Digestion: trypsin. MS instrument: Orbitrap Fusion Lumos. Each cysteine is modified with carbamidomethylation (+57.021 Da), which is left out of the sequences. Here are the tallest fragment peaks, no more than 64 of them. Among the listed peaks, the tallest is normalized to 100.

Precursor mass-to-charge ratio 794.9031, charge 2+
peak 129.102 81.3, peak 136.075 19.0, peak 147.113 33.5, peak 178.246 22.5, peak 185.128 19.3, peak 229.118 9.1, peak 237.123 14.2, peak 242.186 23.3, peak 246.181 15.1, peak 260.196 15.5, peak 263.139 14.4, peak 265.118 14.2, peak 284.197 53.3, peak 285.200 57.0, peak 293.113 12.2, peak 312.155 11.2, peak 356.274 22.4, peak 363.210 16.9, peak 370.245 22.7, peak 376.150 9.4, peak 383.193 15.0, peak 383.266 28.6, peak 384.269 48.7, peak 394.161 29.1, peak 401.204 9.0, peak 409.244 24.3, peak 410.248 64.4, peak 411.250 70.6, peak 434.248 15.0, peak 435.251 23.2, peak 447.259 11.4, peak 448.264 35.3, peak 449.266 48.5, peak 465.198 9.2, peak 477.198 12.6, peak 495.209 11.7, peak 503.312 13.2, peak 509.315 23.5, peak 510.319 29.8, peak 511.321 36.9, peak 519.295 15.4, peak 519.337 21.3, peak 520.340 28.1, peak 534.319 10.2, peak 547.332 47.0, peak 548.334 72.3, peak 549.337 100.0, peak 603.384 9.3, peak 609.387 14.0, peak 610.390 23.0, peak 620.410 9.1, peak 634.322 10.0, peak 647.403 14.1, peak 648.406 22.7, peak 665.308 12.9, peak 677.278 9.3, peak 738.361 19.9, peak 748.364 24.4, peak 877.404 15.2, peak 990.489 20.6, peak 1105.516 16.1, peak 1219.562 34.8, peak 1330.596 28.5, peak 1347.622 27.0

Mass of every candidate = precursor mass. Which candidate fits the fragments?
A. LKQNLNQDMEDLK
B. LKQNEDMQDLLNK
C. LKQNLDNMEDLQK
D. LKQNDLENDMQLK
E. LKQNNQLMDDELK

The answer is D, LKQNDLENDMQLK.

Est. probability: 0.99
Ions assigned: 147.113 (y1), 260.196 (y2), 519.295 (y4), 634.322 (y5), 748.364 (y6), 877.404 (y7), 990.489 (y8), 1105.516 (y9), 1219.562 (y10), 1347.622 (y11), 738.361 (y12^2), 242.186 (b2), 370.245 (b3), 665.308 (b11^2), 129.102 (y1-H2O), 1330.596 (y11-NH3)